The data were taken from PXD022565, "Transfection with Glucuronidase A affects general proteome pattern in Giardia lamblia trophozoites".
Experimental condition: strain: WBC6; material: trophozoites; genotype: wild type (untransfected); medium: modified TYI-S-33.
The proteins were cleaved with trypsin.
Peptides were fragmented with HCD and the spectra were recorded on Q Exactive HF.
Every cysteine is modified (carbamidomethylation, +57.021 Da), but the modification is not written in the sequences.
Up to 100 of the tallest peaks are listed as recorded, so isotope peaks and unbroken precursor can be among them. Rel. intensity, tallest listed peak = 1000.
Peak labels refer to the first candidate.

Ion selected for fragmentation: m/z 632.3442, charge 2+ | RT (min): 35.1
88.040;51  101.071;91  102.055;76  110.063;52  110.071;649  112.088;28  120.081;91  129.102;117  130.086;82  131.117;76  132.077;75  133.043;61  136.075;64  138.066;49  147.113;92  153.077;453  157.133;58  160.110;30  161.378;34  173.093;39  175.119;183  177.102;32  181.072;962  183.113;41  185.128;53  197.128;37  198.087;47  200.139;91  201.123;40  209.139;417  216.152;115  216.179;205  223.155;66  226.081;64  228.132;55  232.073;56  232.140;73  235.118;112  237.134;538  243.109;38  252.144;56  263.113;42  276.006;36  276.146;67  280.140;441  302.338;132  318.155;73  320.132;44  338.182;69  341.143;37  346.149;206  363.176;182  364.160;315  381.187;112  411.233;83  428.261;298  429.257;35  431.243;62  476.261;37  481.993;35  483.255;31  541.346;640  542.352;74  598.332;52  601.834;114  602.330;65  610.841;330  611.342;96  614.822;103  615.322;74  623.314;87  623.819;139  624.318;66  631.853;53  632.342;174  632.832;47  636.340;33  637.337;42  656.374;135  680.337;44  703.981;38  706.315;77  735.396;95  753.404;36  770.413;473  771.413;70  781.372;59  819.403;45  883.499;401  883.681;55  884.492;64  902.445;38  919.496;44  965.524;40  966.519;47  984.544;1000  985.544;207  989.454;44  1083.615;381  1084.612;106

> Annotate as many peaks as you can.
y1 (175.119), y2 (232.140), y4 (428.261), y5 (541.346), y6 (656.374), y7 (770.413), y8 (883.499), y9 (984.544), y10 (1083.615), b1 (181.072), b2 (280.140), b3 (381.187), y4-NH3 (411.233), b3-H2O (363.176), b4-H2O (476.261), b6-NH3 (706.315), b7-NH3 (819.403), a1 (153.077), a2 (252.144), precursor++ (632.342), internal-VT-H2O (183.113), internal-PV (197.128), internal-IN-CO (200.139), internal-VT (201.123), internal-IN (228.132), Imm-D (88.040), Imm-H (110.071), Imm-R-NH3 (112.088), y5 isotope (542.352), y7 isotope (771.413), y9 isotope (985.544), y10 isotope (1084.612)

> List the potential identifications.
(+43.01)-HVTINDLPVGR, probability 0.85; another sequence or form, probability 0.15

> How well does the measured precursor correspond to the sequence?
From the calculated m/z, 632.3438, an error of +0.6 ppm follows.

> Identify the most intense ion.
It is y9 at m/z 984.544: the last 9 residues (TINDLPVGR), charge 1+.

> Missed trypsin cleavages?
No site was missed.